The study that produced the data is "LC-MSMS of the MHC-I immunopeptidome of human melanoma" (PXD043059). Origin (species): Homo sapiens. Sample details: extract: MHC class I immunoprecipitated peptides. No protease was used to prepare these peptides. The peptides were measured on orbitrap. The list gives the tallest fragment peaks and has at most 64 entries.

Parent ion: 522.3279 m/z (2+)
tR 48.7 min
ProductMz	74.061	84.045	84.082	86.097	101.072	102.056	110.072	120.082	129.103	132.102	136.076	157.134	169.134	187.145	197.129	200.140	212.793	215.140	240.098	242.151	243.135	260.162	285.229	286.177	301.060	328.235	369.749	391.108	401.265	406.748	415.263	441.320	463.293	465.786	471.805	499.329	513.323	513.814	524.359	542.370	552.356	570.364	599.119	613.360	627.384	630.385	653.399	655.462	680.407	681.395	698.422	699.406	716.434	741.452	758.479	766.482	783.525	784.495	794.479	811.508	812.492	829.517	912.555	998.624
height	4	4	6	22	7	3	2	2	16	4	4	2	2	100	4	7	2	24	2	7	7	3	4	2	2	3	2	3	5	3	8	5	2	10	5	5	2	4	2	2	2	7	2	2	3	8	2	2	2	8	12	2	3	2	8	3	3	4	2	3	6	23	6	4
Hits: {"TLAKKLEQI": "99%"}
Molecular formula: C47H86N12O14
Precursor error: +2.5 ppm
Intensity explained: 73%
Bonds covered: 7 of 8
Residues the ladder does not order: L6-E7
Assignments:
74.061 → a1
84.045 → E-H2O immonium
84.082 → K-NH3 immonium
86.097 → L/I immonium
101.072 → Q immonium
102.056 → E immonium
132.102 → y1
187.145 → a2
197.129 → b2-H2O
200.140 → internal-AK
215.140 → b2
242.151 → y2-H2O
243.135 → y2-NH3
260.162 → y2
286.177 → b3
328.235 → internal-AKK
406.748 → y7-NH3 2+
415.263 → y7 2+
441.320 → internal-LAKK
463.293 → y8-NH3 2+
471.805 → y8 2+
499.329 → internal-KKLE
513.323 → precursor-H2O 2+
513.814 → precursor-NH3 2+
524.359 → b5-H2O
542.370 → b5
613.360 → y5-NH3
630.385 → y5
741.452 → y6-NH3
758.479 → y6
766.482 → b7-H2O
784.495 → b7
811.508 → y7-H2O
812.492 → y7-NH3
829.517 → y7
912.555 → b8